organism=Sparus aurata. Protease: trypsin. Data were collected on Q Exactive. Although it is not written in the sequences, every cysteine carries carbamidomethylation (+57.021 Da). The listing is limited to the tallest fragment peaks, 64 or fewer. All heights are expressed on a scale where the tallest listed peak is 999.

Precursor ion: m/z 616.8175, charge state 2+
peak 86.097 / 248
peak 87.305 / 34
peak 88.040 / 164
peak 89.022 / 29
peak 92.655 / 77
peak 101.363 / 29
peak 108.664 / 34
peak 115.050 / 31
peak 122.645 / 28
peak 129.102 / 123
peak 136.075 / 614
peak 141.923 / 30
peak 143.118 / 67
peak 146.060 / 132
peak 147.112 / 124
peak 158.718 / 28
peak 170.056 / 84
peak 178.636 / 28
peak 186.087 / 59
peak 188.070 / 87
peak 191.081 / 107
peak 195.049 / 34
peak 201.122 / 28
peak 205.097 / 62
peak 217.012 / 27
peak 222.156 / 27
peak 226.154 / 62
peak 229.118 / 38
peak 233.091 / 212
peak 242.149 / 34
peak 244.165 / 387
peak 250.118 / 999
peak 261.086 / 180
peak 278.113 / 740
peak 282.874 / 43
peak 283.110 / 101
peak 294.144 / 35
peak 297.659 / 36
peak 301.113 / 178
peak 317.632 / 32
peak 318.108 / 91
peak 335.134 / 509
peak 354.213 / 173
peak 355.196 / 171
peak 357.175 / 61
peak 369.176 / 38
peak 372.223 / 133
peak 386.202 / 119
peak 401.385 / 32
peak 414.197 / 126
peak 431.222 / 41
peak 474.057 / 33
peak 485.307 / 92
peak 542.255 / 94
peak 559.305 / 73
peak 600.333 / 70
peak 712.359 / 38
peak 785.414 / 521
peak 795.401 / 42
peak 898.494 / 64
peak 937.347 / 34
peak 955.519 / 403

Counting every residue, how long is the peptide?
The peptide is 11 residues long.

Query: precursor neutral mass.
A neutral mass of 1231.620 Da follows from (m/z − 1.00728) × 2.

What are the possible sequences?
NYGIGQDIQPK (prob. 99%)

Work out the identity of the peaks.
m/z 86.097: immonium L/I
m/z 88.040: immonium D
m/z 129.102: y1-18
m/z 136.075: immonium Y
m/z 147.112: y1
m/z 186.087: internal GQ
m/z 201.122: internal DI-28
m/z 226.154: y2-18
m/z 229.118: internal DI
m/z 242.149: internal IQ
m/z 244.165: y2
m/z 250.118: a2
m/z 261.086: b2-17
m/z 278.113: b2
m/z 301.113: internal GQD
m/z 318.108: b3-17
m/z 335.134: b3
m/z 354.213: y3-18
m/z 355.196: y3-17
m/z 357.175: internal QDI
m/z 372.223: y3
m/z 414.197: internal IGQD
m/z 485.307: y4
m/z 600.333: y5
m/z 785.414: y7
m/z 898.494: y8
m/z 955.519: y9